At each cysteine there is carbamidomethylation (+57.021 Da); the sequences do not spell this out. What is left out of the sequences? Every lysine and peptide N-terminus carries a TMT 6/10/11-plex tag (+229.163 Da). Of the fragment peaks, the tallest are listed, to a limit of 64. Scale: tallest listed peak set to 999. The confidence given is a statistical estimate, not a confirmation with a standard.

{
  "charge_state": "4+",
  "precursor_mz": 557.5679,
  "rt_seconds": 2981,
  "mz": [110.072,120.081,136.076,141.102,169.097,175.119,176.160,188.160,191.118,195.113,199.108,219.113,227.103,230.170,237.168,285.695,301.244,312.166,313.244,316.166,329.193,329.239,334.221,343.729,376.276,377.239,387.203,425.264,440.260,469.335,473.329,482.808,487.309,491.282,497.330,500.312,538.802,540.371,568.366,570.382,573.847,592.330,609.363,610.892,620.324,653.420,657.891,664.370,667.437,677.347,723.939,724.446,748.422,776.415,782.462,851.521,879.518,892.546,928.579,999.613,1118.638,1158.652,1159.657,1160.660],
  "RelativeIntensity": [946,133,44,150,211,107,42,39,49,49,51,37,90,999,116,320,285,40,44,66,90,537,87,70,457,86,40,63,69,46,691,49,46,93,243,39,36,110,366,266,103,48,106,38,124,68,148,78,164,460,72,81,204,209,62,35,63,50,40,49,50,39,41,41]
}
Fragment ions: cleaved tag (230.170), imm. H (110.072), b4 (677.347), b5 (776.415), a5 (748.422), y10++ (657.891), imm. F (120.081), b3 (620.324), y1 (175.119), y9++ (609.363), y8++ (573.847), b2 (491.282), y3 (329.193), b1 (377.239), y4++ (343.729), internal-PAF (316.166), y7 (999.613), a3 (592.330), internal-PAFA (387.203), y6 (928.579), y3-NH3 (312.166), y7++ (500.312)
Plausible peptides:
  FNEGVHPAFALEKPGR: almost certain
Modified residues: only the fixed ones
Formula: C97[13C]8H161N25[15N]2O26
Error: +4.9 ppm
Share of listed intensity explained: 43%
Bonds covered: 13 of 15
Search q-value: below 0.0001
Protein's organism: Mus musculus
Probable co-eluting peptide: VPAAPPTKPEIPPPK [z=4] - y1 (376.276), y2 (473.329), b3 (497.330), b4 (568.366), y3 (570.382), y4 (667.437)

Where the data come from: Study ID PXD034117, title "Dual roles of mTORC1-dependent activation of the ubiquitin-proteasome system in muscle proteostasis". Source species: Mus musculus. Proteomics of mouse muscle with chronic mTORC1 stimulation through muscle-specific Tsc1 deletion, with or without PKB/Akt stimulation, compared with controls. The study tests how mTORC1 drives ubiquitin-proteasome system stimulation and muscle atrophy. The sample: material: skeletal muscle. Peptides were generated by digestion with trypsin. Instrument of acquisition: Q Exactive HF.